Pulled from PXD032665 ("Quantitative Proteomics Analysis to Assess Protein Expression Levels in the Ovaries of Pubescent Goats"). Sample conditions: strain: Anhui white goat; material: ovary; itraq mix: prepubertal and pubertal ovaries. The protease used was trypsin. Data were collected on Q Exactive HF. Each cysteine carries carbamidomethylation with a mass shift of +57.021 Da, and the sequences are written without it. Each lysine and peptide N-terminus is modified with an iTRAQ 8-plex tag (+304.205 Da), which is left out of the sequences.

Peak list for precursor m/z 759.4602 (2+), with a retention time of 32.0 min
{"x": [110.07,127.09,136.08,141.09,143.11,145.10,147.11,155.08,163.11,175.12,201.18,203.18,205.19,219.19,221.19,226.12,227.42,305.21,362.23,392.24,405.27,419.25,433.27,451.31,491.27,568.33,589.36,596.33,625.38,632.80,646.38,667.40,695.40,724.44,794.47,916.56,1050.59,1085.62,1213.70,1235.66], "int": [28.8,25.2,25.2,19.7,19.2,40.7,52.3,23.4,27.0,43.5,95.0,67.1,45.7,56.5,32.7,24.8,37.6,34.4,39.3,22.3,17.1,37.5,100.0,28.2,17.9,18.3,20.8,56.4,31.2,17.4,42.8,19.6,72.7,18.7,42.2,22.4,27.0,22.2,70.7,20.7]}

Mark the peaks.
imm(Y) (136.08), cleaved tag (305.21), a1 (405.27), b1 (433.27), y1 (451.31), a2 (568.33), b2 (596.33), y3 (625.38), a3 (667.40), b3 (695.40), y4 (724.44), b4 (794.47), b7-NH3 (1050.59)

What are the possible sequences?
QYVVVSSK
Match probability: 99%

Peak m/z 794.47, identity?
m/z 794.47 = b4; the first 4 residues (QYVV), charge 1+.

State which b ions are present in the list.
b1, b2, b3 and b4.

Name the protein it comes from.
Rho-associated protein kinase (ROCK1, A0A452EUH9), residues 1141 to 1148.